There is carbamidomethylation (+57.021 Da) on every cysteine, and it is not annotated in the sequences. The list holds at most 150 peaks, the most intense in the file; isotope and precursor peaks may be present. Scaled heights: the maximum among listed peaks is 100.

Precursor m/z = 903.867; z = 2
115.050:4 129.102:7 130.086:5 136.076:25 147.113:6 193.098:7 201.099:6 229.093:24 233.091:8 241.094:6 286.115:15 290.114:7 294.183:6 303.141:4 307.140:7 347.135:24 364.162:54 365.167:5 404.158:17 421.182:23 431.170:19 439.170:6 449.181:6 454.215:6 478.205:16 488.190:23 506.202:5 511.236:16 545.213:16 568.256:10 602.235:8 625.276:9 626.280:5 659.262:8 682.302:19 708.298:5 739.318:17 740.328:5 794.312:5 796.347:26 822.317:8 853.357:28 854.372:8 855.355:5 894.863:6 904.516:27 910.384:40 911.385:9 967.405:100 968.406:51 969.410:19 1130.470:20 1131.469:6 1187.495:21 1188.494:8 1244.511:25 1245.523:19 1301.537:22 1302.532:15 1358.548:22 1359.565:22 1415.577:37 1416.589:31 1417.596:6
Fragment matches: 147.113 -> y1 +K | 294.183 -> y2 +F | 454.215 -> y3 +C | 511.236 -> y4 +G | 568.256 -> y5 +G | 625.276 -> y6 +G | 682.302 -> y7 +G | 739.318 -> y8 +G | 796.347 -> y9 +G | 853.357 -> y10 +G | 910.384 -> y11 +G | 967.405 -> y12 +G | 1130.470 -> y13 +Y | 1187.495 -> y14 +G | 1244.511 -> y15 +G | 1301.537 -> y16 +G | 1358.548 -> y17 +G | 1415.577 -> y18 +G | 708.298 -> y18²⁺ | 115.050 -> b2 +GG | 229.093 -> b4 +GG | 449.181 -> b6 +YG | 506.202 -> b7 +G | 129.102 -> y1-H2O | 130.086 -> y1-NH3 | 431.170 -> b6-H2O | 488.190 -> b7-H2O | 545.213 -> b8-H2O | 602.235 -> b9-H2O | 659.262 -> b10-H2O | 822.317 -> b11-H2O | 201.099 -> a4 | 421.182 -> a6 | 478.205 -> a7 | 894.863 -> prec-H2O²⁺ | 136.076 -> imm(Y) | 626.280 -> y6+i | 740.328 -> y8+i | 911.385 -> y11+i | 968.406 -> y12+i | 969.410 -> y12+2i | 1131.469 -> y13+i | 1188.494 -> y14+i | 1245.523 -> y15+i | 1302.532 -> y16+i | 1416.589 -> y18+i | 1417.596 -> y18+2i
Call: GGGGYGGGGGYGGGGGGGGGCFK (0.99)
Matched intensity: 78%
Bonds covered: 20 of 22
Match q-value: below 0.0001
Taxon: Solanum lycopersicum
Residues the ladder does not order: none

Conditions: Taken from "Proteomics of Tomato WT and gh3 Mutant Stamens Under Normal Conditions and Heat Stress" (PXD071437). The sample analysed here came from Solanum lycopersicum. Proteomes of tomato Micro-Tom wild type and gh3 mutant stamens are compared. Stamens from 10 mm buds were sampled under normal conditions and after 5 days of heat stress. The design tests genotype and heat effects. Experimental condition: strain: Micro-Tom; material: stamens from 10 mm floral buds. Proteins were subjected to digestion with trypsin. The instrument was Q Exactive.